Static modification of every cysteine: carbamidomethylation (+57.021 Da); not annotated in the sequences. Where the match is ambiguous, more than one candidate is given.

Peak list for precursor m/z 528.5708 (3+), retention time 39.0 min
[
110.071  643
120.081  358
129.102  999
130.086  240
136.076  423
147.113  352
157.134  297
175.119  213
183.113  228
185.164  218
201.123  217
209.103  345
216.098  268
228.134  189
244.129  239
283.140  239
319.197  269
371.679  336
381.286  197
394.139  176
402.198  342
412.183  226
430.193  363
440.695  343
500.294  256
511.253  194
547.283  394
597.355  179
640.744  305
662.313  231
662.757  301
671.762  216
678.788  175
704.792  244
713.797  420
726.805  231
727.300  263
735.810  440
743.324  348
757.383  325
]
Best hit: INAANIATDDERDK with a calcium ion in place of two protons (+37.947 Da); the site is not settled
Confidence: tentative, 40%
Fragment ions:
129.102	y1-H2O
735.810	y13²⁺
547.283	y4
147.113	y1
727.300	y13-NH3²⁺
130.086	y1-NH3
244.129	y2-H2O
662.313	y5
726.805	y13-H2O²⁺
228.134	b2
678.788	y12²⁺

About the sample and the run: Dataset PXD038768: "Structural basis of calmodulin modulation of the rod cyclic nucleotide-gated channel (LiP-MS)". Origin (species): Bos taurus. The sample: material: rod outer segment membranes. Digestion protease: trypsin. MS/MS on Orbitrap Exploris 480, fragmentation by HCD.